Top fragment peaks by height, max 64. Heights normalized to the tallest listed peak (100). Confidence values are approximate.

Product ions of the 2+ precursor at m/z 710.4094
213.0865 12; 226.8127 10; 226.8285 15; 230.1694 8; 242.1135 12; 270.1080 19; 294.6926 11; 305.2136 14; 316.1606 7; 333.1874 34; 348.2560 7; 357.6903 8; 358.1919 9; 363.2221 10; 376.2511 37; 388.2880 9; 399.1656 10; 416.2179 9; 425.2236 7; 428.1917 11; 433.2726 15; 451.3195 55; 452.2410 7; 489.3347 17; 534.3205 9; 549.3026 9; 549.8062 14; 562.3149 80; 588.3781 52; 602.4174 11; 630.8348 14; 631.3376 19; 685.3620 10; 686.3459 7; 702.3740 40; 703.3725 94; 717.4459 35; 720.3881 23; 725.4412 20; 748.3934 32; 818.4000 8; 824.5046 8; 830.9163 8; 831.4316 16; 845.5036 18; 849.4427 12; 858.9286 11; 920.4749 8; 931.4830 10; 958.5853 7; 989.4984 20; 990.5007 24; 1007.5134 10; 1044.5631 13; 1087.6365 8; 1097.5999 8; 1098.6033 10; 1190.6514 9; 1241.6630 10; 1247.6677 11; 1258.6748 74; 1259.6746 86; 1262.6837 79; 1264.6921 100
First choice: (tmtpro)-AILDQLEGTR, confident, 99%
Modifications: a TMTpro tag on the N-terminus | Calculated monoisotopic mass: 1418.8054 Da | Precursor mass error: -0.8 ppm | Explained intensity: 24% | Bonds covered: 7 of 9 | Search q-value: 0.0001 | Taxon: Bdellovibrio bacteriovorus | Measured neutral mass: 1418.804 Da
Labelled peaks: 333.1874 y3+; 703.3725 y6+; 818.4000 y7+; 931.4830 y8+; 1044.5631 y9+; 376.2511 b1+; 489.3347 b2+; 602.4174 b3+; 717.4459 b4+; 845.5036 b5+; 958.5853 b6+; 1087.6365 b7+; 316.1606 y3-NH3+; 685.3620 y6-H2O+; 686.3459 y6-NH3+; 348.2560 a1+; 305.2136 whole tag
Probable co-eluting peptide: (tmtpro)-AGEWTASIGPDWYGTDVHHK(tmtpro) [z=4] - 433.2726 b2+; 451.3195 y1+; 562.3149 b3+; 588.3781 y2+; 725.4412 y3+; 748.3934 b4+; 824.5046 y4+; 849.4427 b5+; 920.4749 b6+; 1007.5134 b7+; 1097.5999 y7+

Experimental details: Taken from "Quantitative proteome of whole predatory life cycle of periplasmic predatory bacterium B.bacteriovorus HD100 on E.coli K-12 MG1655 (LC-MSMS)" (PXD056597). Sampled organism(s): Bdellovibrio bacteriovorus HD100. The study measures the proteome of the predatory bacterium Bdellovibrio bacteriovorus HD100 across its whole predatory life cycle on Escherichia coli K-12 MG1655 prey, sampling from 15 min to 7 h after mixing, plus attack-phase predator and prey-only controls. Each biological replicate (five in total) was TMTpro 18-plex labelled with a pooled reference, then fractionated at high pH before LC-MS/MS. Recorded for this sample: strain: HD100 and K-12 MG1655; material: cell pellet; genotype: wild type; medium: Ca/HEPES buffer. Digestion enzyme: trypsin. Spectra from Orbitrap Fusion Lumos.